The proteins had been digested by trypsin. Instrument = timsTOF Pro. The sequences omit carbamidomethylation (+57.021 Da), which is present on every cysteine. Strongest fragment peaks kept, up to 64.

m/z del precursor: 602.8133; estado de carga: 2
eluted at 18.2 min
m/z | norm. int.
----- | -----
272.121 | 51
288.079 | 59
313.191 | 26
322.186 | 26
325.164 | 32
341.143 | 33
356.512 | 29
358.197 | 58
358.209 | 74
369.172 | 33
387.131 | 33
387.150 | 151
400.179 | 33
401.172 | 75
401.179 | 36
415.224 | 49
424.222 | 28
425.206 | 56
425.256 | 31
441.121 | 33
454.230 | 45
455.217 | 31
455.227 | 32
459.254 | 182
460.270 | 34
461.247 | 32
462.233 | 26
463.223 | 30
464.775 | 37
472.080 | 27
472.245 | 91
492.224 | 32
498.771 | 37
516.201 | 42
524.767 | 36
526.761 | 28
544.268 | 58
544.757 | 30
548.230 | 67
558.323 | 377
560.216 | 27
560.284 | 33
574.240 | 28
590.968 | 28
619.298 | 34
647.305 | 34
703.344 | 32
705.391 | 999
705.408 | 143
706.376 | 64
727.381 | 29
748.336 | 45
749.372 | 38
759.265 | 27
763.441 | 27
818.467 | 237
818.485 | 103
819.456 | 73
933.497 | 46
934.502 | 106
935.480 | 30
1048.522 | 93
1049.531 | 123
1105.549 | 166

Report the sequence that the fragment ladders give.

The 2+ precursor at m/z 602.8133 corresponds to a neutral mass of 1203.612 Da.

Reading the y ions from the C-terminus, with water plus a proton (19.018) as the start:
y 358.209: +339.191 = an open gap
y 459.254: +101.045 = T
y 558.323: +99.069 = V
y 705.391: +147.068 = F
y 818.485: +113.094 = L/I
y 933.497: +115.012 = D
y 1048.522: +115.025 = D
y 1105.549: +57.027 = G
Remainder from the last y ion to MH+: 99.07 = V

The b ladder begins at 1.007 (a proton) and is read from the N-terminus:
b 272.121: +271.114 = a gap that may be D + R (this step gives no order)
b 387.150: +115.029 = D
b 647.305: +260.155 = a gap that may be F + L/I (this step gives no order)

Partial sequence: VGDDLFVT<339.191>. I and L are not distinguished.

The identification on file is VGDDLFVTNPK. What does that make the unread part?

339.191 = NPK (calculated 339.191)
The whole peptide comes to 1203.614 Da, against 1203.612 measured.

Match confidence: secure, 99%
Ion assignments: y6 = 705.391; y5 = 558.323; y4 = 459.254; y10 = 1105.549; b4 = 387.150; y7 = 818.485; y9 = 1048.522; y3 = 358.209; int. GDD = 288.079; y10-H2O 2+ = 544.268; b3 = 272.121; y8 = 933.497; y9 2+ = 524.767; b6 = 647.305; y10-NH3 2+ = 544.757; int. FVTN = 462.233